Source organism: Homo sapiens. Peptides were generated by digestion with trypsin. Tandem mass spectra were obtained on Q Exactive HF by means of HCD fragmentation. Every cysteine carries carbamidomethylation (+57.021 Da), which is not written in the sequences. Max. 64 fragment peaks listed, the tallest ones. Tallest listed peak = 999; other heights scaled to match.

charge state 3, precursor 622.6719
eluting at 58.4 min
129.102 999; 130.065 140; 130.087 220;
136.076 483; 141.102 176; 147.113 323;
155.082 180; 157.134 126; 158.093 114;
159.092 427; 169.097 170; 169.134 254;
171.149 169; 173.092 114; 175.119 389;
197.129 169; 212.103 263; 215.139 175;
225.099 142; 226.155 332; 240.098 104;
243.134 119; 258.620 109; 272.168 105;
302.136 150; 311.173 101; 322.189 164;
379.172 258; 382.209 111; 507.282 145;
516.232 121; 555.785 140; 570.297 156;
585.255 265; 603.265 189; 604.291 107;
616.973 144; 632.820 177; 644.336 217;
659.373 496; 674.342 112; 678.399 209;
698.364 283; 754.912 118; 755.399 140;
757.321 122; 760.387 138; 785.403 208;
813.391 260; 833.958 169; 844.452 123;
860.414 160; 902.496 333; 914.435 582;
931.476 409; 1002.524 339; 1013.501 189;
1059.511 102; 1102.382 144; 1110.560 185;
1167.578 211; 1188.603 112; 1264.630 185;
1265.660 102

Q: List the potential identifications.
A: APKPVNAWASSLHSVSSK
Certainty: confident, 99%

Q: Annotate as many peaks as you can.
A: y1-H2O+ = 129.10, W immonium = 159.09, y9+ = 931.48, y10+ = 1002.52, y1+ = 147.11, y1-NH3+ = 130.09, y6+ = 644.34, b7+ = 678.40, y15++ = 785.40, a2+ = 141.10, b2+ = 169.10, y5+ = 507.28, y8+ = 844.45, y11+ = 1188.60, internal PVNA = 382.21, internal PVN = 311.17